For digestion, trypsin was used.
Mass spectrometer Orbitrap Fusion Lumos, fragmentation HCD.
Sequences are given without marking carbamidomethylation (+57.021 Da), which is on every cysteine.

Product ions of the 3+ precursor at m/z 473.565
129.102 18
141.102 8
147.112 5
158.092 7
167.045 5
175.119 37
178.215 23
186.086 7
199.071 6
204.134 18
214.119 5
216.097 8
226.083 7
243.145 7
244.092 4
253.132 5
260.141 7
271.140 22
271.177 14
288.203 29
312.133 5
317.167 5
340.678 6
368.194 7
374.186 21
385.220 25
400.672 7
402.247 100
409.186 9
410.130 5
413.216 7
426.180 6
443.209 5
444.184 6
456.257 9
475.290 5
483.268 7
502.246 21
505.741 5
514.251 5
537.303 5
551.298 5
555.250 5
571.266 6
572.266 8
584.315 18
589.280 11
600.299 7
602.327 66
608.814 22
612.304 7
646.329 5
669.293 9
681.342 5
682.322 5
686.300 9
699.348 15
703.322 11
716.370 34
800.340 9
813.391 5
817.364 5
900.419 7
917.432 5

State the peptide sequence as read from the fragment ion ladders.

Precursor m/z 473.565, charge 3+, neutral mass 1417.673 Da.

y series, read from the C-terminus, starting from water plus a proton (19.018):
y1 175.119: +156.101 = R
y2 288.203: +113.084 = L/I
y3 402.247: +114.044 = N
y5 602.327: +200.080 = a gap (could be A + E, in either order)
y6 716.370: +114.043 = N
Taking the last y ion from MH+ leaves 702.31 = an unresolved gap

Reading from the N-terminal end, the b series starts at a proton (1.007):
b? 374.186: +373.179 = an unresolved gap
b? 502.246: +128.060 = Q
b? 589.280: +87.034 = S
b? 703.322: +114.042 = N
b? 817.364: +114.042 = N

Result: [373.179 Da]QSNN[200.080 Da]NLR, incomplete where a mass is shown. Read L as L or I.

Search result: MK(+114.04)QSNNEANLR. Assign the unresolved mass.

Gap 373.179 -> MK(+114.04) (373.178)
Gap 200.080 -> EA (200.080)
Whole peptide: calculated 1417.673 Da, measured 1417.673.

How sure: 98%
What each peak is: {"158.092": "y1-NH3", "175.119": "y1", "186.086": "int(AN)", "216.097": "int(QS)", "226.083": "int(NE-H2O)", "244.092": "int(NE)", "271.177": "y2-NH3", "288.203": "y2", "374.186": "b2", "385.220": "y3-NH3", "400.672": "b6-NH3^2", "402.247": "y3", "409.186": "b6^2", "444.184": "int(QSNN)", "456.257": "y4-NH3", "502.246": "b3", "514.251": "y9-H2O^2", "571.266": "b4-H2O", "584.315": "y5-H2O", "589.280": "b4", "602.327": "y5", "686.300": "b5-NH3", "699.348": "y6-NH3", "703.322": "b5", "716.370": "y6", "800.340": "b6-NH3", "813.391": "y7-NH3", "817.364": "b6", "900.419": "y8-NH3"}